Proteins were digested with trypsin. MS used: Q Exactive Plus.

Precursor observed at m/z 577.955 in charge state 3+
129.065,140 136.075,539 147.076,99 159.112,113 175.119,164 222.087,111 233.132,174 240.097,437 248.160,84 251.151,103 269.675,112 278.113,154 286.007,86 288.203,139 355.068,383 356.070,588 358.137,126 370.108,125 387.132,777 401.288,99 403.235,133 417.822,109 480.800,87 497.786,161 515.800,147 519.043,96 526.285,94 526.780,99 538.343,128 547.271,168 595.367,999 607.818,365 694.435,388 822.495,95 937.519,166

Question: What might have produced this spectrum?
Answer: EQM(ox)IYNDQVGHLLR
How sure: very high

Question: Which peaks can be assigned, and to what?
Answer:
immonium Y	136.075
y1+	175.119
b2-H2O+	240.097
int. HL	251.151
y4++	269.675
int. YN	278.113
y2+	288.203
int. NDQ	358.137
b3-H2O+	387.132
y3+	401.288
y7-NH3++	403.235
y9++	526.285
y4+	538.343
y5+	595.367
y10++	607.818
y6+	694.435
y7+	822.495
y8+	937.519

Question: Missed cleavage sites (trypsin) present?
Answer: No, none.

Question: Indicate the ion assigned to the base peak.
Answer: The m/z 595.367 peak is y5+, meaning the last 5 residues (GHLLR), charge 1+.

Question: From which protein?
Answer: Glutathione synthetase (XELAEV_18043940mg, A0A974BXN4), residues 437 to 450.